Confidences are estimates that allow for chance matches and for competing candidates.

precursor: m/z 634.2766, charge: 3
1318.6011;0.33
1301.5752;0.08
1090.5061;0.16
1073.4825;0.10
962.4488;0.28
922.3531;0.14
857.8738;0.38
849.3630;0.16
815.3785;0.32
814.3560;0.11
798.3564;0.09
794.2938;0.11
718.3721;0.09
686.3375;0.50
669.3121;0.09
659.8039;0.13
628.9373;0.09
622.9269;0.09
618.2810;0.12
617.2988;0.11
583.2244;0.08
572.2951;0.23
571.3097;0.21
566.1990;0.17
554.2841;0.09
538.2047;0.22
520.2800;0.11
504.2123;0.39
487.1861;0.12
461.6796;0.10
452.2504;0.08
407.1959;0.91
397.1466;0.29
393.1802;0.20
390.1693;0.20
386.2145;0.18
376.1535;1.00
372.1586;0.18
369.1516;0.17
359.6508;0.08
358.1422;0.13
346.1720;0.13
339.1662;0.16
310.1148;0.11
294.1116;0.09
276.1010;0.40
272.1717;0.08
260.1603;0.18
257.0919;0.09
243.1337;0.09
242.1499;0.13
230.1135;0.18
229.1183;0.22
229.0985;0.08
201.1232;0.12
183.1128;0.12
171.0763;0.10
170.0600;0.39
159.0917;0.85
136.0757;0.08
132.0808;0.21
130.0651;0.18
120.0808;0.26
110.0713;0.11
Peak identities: y(2)+ 230.1135 | y(3)+ 386.2145 | y(4)+ 572.2951 | y(5)+ 686.3375 | y(6)+ 815.3785 | y(7)+ 962.4488 | y(8)+ 1090.5061 | y(10)+ 1318.6011 | y(10)++ 659.8039 | y(13)++ 814.3560 | y(14)++ 857.8738 | b(5)+ 583.2244 | y(4)-H2O+ 554.2841 | y(5)-NH3+ 669.3121 | y(6)-NH3+ 798.3564 | y(8)-NH3+ 1073.4825 | y(10)-NH3+ 1301.5752 | y(14)-NH3++ 849.3630 | b(8)-NH3+ 922.3531 | b(8)-NH3++ 461.6796 | int(DGH) 310.1148 | int(SDGH) 397.1466 | imm. H 110.0713 | imm. F 120.0808 | imm. W 159.0917
Match: WSDGHPMQFENWRPN
Match probability: 0.99
PTMs: none
Calculated mass: 1899.8111 Da
Backbone bonds with an ion: 10 of 14
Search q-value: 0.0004
Protein match: Aggrecan core protein (ACAN, P16112)
Taxon: Homo sapiens
Measured neutral mass: 1899.808 Da

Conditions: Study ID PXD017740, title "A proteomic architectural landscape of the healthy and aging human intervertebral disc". Source species: Homo sapiens. The digestion used trypsin. Instrument and fragmentation method: Orbitrap Fusion Lumos, HCD.